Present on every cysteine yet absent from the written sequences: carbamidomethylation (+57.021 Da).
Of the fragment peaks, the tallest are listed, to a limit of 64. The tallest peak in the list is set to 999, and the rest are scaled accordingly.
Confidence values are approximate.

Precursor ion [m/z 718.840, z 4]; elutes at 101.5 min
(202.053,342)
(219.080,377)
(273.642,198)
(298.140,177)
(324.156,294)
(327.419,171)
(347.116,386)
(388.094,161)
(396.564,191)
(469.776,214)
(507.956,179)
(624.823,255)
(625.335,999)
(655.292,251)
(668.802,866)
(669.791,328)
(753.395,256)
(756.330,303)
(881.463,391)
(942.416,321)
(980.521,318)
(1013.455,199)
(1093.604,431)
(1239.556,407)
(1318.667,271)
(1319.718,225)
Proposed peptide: AM(ox)LEESVRPGLEHAPPEAWTSFMDR (90%)
Modified residues: oxidation on M2
Matched intensity: 38%
Bond coverage: 7 of 24
Organism: Cupriavidus metallidurans
Measured neutral mass: 2871.331 Da
Order not shown by the fragments: A1-M2, L3-A14, P16-E17, S21-R25
Explained peaks: 655.292 -> y5; 756.330 -> y6; 942.416 -> y7; 1013.455 -> y8; 1239.556 -> y10; 668.802 -> y11^2+; 219.080 -> b2; 298.140 -> PEA internal; 324.156 -> PPE internal

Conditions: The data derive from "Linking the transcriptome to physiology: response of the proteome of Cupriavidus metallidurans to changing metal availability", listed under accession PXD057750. In terms of species, the sample is from Cupriavidus metallidurans CH34. Experimental condition: medium: Tris-buffered mineral salt medium with sodium gluconate. Digested with trypsin. Acquisition: HCD on Orbitrap Exploris 480.